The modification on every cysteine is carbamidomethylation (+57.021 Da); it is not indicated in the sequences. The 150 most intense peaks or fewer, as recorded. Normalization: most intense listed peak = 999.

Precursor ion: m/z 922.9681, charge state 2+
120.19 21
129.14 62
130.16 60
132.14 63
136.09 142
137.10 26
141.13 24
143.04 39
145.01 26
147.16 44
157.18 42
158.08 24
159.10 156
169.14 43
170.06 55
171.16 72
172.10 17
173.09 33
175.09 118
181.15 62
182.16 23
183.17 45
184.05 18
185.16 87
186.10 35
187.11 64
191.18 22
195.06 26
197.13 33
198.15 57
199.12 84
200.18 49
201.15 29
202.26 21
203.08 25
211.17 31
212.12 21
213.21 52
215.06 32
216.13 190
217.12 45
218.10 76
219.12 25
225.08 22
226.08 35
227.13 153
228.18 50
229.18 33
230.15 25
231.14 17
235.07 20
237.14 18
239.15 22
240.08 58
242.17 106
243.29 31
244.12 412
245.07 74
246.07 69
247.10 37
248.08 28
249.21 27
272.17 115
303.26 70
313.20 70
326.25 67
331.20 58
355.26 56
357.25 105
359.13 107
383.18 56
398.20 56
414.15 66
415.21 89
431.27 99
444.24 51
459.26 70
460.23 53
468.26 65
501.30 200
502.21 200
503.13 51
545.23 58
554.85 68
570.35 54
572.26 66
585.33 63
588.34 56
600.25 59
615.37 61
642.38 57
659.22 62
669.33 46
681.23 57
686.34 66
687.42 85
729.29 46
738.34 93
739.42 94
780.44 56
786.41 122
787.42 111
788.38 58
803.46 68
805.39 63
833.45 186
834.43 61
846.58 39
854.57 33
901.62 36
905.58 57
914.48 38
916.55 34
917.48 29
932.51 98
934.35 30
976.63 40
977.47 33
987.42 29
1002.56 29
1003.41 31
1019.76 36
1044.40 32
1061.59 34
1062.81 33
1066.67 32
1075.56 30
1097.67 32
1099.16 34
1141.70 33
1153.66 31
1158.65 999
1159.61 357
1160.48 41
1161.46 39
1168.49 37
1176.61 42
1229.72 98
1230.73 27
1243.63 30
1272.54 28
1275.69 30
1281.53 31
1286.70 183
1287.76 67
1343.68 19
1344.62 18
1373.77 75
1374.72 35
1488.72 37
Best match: GWLDSGAPEVFALAQGAR (0.98)
Theoretical neutral mass: 1843.9217 Da
Precursor mass error: -0.0 ppm
Intensity explained: 38%
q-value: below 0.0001
Taxon: Mycolicibacterium smegmatis
Measured neutral mass: 1843.922 Da
Fragment annotation: 120.19 immonium F, 159.10 immonium W, 175.09 y_1, 216.13 a_2, 226.08 b_2-H2O, 227.13 b_2-NH3, 244.12 b_2, 303.26 y_3, 357.25 b_3, 431.27 y_4, 444.24 a_4, 502.21 y_5, 503.13 y_5 isotope, 588.34 a_6, 615.37 y_6, 686.34 y_7, 687.42 b_7 or y_14(2+), 833.45 y_8, 834.43 y_8 isotope, 932.51 y_9, 1061.59 y_10, 1158.65 y_11, 1229.72 y_12, 1286.70 y_13, 1287.76 y_13 isotope, 1343.68 b_13, 1344.62 b_13 isotope, 1373.77 y_14, 1374.72 y_14 isotope, 1488.72 y_15

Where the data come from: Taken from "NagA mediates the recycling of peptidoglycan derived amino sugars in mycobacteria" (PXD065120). Taxonomy: Mycolicibacterium smegmatis. Sample details: material: whole cells; medium: Middlebrook 7H9; time: mid-exponential phase (OD600 0.8); genotype: nagA deletion mutant. Digest: trypsin. The measurements were made on Orbitrap Fusion. Fragment tolerance: 0.5 m/z.